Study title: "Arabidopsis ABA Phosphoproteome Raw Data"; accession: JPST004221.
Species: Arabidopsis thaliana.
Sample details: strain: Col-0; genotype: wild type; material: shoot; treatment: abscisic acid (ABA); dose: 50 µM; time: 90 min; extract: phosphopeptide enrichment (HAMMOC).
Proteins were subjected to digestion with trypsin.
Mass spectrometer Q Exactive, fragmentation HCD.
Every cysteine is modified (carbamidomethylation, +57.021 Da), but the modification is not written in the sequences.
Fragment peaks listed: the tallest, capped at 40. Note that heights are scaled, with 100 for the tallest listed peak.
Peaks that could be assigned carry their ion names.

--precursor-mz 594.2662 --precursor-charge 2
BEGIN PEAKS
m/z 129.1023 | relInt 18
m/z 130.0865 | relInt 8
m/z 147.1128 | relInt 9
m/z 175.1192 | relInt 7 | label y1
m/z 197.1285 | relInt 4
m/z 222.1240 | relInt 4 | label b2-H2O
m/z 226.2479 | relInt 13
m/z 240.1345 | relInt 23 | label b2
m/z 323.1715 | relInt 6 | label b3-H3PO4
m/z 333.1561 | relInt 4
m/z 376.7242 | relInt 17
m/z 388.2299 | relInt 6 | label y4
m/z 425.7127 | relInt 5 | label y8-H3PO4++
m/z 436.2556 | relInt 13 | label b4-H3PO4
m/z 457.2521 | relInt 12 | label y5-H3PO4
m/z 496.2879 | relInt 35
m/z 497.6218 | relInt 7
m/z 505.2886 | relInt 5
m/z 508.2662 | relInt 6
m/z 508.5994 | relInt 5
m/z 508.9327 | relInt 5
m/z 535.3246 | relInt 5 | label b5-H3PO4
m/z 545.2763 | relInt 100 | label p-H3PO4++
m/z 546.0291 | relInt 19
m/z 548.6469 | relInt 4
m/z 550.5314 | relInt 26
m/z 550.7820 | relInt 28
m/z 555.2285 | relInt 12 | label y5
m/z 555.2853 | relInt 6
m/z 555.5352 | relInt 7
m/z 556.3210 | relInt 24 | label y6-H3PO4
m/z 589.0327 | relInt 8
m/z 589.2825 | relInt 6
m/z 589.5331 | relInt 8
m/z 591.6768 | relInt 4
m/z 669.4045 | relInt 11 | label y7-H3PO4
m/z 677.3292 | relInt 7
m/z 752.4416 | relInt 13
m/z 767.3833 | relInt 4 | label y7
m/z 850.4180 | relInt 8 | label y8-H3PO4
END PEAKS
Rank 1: [-17.0265]-QKT[+79.9663]LVS[+79.9663]GGVR
ID confidence: secure
Modifications: cyclisation to pyroglutamate on the N-terminus, phosphorylation on T3 and phosphorylation on S6
Elemental formula: C44H80N14O20P2
Matched intensity: 47%
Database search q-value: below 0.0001
Residues whose order the peaks leave open: Q1-K2, L4-V5, G7-V9